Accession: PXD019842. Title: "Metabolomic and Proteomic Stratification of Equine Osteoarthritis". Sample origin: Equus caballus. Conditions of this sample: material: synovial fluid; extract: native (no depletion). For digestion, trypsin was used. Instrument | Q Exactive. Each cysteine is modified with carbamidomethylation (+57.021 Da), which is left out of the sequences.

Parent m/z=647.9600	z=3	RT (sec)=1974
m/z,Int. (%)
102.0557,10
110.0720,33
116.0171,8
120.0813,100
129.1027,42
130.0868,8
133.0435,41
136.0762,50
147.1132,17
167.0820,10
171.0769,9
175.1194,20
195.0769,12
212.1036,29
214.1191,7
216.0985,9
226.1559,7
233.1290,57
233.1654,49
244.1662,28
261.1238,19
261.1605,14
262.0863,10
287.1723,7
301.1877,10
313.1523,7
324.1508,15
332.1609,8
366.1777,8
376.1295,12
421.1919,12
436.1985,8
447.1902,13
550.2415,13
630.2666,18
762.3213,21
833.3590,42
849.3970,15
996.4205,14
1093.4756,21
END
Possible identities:
* FLCTGGVNPYADPNTCR (99%)
Modifications: only the fixed ones
Calculated mass: 1940.8509 Da
Error: +3.7 ppm
Matched intensity: 75%
Backbone bonds with an ion: 10 of 16
Precursor neutral mass: 1940.858 Da
Identified fragments: imm(F) at 120.0813; int(PY-28) at 233.1290; imm(Y) at 136.0762; a2 at 233.1654; y7 at 833.3590; imm(C(cam)) at 133.0435; int(NP) at 212.1036; y9 at 1093.4756; y6 at 762.3213; y1 at 175.1194; int(PY) at 261.1238; y5-17 at 630.2666; y5^2+ at 324.1508; b8 at 849.3970; b2 at 261.1605; y8 at 996.4205; y4 at 550.2415; int(PYAD) at 447.1902; int(NTC) at 376.1295; b3 at 421.1919; int(CT) at 262.0863; int(NT) at 216.0985; int(PYA) at 332.1609; y3 at 436.1985; int(PNT) at 313.1523; int(VN) at 214.1191